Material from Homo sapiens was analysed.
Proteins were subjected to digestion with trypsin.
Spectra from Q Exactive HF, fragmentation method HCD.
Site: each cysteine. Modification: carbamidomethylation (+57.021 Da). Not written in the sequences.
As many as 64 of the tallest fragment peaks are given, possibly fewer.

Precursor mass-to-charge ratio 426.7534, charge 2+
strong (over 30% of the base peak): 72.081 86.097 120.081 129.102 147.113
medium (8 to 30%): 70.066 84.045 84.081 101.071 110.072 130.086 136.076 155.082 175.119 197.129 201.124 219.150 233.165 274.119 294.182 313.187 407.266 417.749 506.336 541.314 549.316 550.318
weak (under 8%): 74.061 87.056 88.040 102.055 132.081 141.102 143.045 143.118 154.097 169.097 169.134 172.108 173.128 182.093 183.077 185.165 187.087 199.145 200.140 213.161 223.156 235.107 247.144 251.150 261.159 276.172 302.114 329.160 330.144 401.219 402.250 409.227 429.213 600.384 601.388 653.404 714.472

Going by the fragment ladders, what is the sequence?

The precursor, m/z 426.7534 with charge state 2+, has neutral mass 851.492 Da.

We read the y series from the C-terminus, starting from water plus a proton (19.018):
y1 147.113: +128.095 = K
y2 294.182: +147.069 = F
y3 407.266: +113.084 = L/I
y4 506.336: +99.070 = V
y5 653.404: +147.068 = F
End of the y ladder to MH+: 199.10 = a gap (could be A + Q, in either order)

Sequence with mass gaps: (199.10 Da)FVLFK. Mass does not tell L from I, so L stands for either.

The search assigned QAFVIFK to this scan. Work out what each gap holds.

199.10 = QA (calculated 199.096)
Peptide mass: 851.491 Da (calculated).

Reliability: high, 99%
Annotated peaks:
| m/z | ion |
|---|---|
| 86.097 | L/I immonium |
| 120.081 | F immonium |
| 72.081 | V immonium |
| 147.113 | y1 |
| 129.102 | y1-H2O |
| 294.182 | y2 |
| 84.081 | K-NH3 immonium |
| 417.749 | p-H2O 2+ |
| 407.266 | y3 |
| 130.086 | y1-NH3 |
| 84.045 | Q-NH3 immonium |
| 101.071 | a1 |
| 233.165 | internal IF-CO |
| 506.336 | y4 |
| 219.150 | internal FV-CO |
| 541.314 | b5-H2O |
| 182.093 | b2-H2O |
| 653.404 | y5 |
| 172.108 | a2 |
| 329.160 | b3-H2O |
| 247.144 | internal FV |
| 330.144 | b3-NH3 |
| 429.213 | b4-NH3 |
| 183.077 | b2-NH3 |
| 261.159 | internal IF |
| 185.165 | internal VI-CO |
| 276.172 | y2-H2O |
| 213.161 | internal VI |